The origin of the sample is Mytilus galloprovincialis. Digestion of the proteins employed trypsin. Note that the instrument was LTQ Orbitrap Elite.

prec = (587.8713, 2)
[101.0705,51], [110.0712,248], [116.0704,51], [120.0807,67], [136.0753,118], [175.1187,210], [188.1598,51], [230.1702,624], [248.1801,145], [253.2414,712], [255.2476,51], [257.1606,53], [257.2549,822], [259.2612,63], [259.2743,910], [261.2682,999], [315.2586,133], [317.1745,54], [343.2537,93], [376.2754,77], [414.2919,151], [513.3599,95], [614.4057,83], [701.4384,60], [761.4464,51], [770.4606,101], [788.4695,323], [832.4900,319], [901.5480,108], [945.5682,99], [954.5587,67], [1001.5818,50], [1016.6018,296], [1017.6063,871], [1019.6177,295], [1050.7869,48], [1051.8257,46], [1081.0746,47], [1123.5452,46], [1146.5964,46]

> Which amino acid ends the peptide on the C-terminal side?
R, that is, arginine.

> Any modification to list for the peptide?
Yes, report a TMT 6/10/11-plex tag on the N-terminus.

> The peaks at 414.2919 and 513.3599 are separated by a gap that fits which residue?
The gap is 99.0680, which matches valine (V), residue mass 99.0684.

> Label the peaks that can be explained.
[(175.1187, "y1"), (230.1702, "tag ion"), (257.1606, "y2-NH3"), (315.2586, "a1"), (343.2537, "b1"), (414.2919, "b2"), (513.3599, "b3"), (614.4057, "b4"), (701.4384, "b5"), (761.4464, "y7"), (770.4606, "b6-H2O"), (788.4695, "b6"), (832.4900, "y8"), (901.5480, "b7")]

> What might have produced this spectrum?
(tmt)-IAVTSSLVR
Confidence: 0.99

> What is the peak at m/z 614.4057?
m/z 614.4057: b4, the first 4 residues (IAVT), charge 1+.

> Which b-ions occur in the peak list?
b1, b2, b3, b4, b5, b6 and b7.